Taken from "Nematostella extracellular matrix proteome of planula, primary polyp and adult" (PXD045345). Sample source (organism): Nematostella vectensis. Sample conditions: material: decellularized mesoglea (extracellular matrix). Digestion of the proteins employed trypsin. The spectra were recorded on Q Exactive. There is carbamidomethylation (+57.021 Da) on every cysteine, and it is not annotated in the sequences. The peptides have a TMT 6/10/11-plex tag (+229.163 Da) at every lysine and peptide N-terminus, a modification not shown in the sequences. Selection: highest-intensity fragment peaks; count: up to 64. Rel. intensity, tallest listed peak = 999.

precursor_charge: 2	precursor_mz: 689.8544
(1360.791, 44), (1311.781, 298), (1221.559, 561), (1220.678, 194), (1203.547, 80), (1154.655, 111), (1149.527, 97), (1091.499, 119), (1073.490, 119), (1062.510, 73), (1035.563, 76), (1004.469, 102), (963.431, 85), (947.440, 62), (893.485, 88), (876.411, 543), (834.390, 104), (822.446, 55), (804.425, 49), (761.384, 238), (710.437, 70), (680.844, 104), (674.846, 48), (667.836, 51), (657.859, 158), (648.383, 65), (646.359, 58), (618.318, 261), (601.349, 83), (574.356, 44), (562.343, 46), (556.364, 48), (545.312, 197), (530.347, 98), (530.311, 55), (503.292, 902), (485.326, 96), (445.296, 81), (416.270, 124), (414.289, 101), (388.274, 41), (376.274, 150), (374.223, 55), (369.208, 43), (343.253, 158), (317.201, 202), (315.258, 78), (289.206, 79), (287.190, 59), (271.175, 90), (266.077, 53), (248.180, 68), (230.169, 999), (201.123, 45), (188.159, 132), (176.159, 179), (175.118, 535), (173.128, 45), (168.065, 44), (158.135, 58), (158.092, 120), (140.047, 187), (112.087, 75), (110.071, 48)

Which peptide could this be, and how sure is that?
* SVETDDAGSLR | 99%

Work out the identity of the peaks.
230.169 is whole tag, 503.292 is y(5), 876.411 is b(6), 175.118 is y(1), 618.318 is y(6), 761.384 is b(5), 317.201 is b(1), 545.312 is b(3), 416.270 is b(2), 158.092 is y(1)-NH3, 1073.490 is b(9)-H2O, 1091.499 is b(9), 680.844 is precursor-H2O²⁺, 834.390 is y(8), 1004.469 is b(8), 271.175 is y(2)-NH3, 963.431 is y(9), 289.206 is a(1), 112.087 is imm R-NH3, 1062.510 is y(10), 947.440 is b(7), 646.359 is b(4), 173.128 is SL-CO internal, 201.123 is SL internal, 388.274 is a(2)

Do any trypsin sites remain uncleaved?
Zero.

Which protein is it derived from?
Aromatic-L-amino-acid decarboxylase (NEMVEDRAFT_v1g204120, A7RYR9), residues 213 to 223.